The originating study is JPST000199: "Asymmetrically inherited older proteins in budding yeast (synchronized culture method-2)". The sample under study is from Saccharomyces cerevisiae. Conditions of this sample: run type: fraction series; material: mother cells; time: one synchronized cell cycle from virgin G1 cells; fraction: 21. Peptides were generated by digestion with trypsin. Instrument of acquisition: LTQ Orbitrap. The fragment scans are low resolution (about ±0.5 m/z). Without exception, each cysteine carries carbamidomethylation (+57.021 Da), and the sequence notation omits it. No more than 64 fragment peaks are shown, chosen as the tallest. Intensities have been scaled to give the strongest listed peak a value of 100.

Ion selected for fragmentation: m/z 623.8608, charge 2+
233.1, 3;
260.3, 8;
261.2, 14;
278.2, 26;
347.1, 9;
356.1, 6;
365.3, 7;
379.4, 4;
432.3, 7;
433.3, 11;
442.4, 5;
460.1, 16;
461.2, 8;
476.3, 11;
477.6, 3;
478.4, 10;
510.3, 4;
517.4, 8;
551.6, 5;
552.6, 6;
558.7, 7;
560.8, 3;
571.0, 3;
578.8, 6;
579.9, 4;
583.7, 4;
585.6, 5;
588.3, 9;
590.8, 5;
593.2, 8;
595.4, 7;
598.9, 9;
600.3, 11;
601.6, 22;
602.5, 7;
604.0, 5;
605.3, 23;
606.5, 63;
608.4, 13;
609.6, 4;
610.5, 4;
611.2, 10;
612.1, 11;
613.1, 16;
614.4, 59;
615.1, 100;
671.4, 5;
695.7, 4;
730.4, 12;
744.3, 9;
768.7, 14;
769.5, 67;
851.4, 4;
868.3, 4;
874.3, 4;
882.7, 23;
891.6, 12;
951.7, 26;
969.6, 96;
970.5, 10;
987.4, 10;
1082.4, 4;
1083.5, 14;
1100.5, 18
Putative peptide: YNSIYQVLIK[Label:13C(6)], probability 0.99
Mods: a heavy SILAC label on K10
Elemental formula: C53[13C]6H93N13O16
Mass error: +0.5 ppm
Bonds covered: 6 of 9
Protein's organism: Saccharomyces cerevisiae
Order taken from the database: Q6-V7, L8-K10
Peaks accounted for:
260.3: b(2)-H2O
261.2: b(2)-NH3
278.2: b(2)
347.1: b(3)-H2O
365.3: b(3)
379.4: y(3)
460.1: b(4)-H2O
478.4: y(4) or b(4)
606.5: y(5)
615.1: p-H2O++
769.5: y(6)
851.4: b(7)-NH3
868.3: b(7)
882.7: y(7)
951.7: y(8)-H2O
969.6: y(8)
970.5: y(8) M+1
1083.5: y(9)